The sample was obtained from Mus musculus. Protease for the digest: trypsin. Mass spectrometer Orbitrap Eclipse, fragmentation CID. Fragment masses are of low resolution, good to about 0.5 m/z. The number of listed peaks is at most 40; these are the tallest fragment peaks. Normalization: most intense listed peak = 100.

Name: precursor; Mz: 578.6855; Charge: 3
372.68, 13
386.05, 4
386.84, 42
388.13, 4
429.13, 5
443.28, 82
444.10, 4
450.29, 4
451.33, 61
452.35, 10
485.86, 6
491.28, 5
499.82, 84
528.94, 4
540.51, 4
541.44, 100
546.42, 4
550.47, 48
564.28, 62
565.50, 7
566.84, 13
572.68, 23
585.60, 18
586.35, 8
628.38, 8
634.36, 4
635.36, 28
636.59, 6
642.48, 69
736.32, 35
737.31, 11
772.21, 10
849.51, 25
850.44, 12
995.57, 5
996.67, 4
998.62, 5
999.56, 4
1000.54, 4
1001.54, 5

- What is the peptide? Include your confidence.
  1) (tmtpro)-QSDHILTALK(tmtpro), 99%

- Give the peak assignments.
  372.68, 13 [none]
386.05, 4 [none]
386.84, 42 [b4 2+]
388.13, 4 [none]
429.13, 5 [none]
443.28, 82 [b5 2+]
444.10, 4 [none]
450.29, 4 [none]
451.33, 61 [y1]
452.35, 10 [y1 iso1]
485.86, 6 [none]
491.28, 5 [none]
499.82, 84 [b6 2+]
528.94, 4 [none]
540.51, 4 [none]
541.44, 100 [b7-H2O 2+ or y7-H2O 2+]
546.42, 4 [none]
550.47, 48 [y7 2+ or b7 2+]
564.28, 62 [y2]
565.50, 7 [none]
566.84, 13 [none]
572.68, 23 [p-H2O 3+]
585.60, 18 [b8 2+]
586.35, 8 [none]
628.38, 8 [none]
634.36, 4 [none]
635.36, 28 [y3 or b3]
636.59, 6 [none]
642.48, 69 [b9 2+]
736.32, 35 [y4]
737.31, 11 [y4 iso1]
772.21, 10 [b4]
849.51, 25 [y5]
850.44, 12 [y5 iso1]
995.57, 5 [none]
996.67, 4 [none]
998.62, 5 [b6]
999.56, 4 [b6 iso1]
1000.54, 4 [none]
1001.54, 5 [none]

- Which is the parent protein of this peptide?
  Ras GTPase-activating-like protein IQGAP2 (Iqgap2, Q3UQ44), residues 553 to 562.

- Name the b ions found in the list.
  b4, b5, b6, b8 and b9.

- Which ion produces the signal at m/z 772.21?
  At m/z 772.21 the ion is b4, which denotes the first 4 residues (QSDH), charge 1+.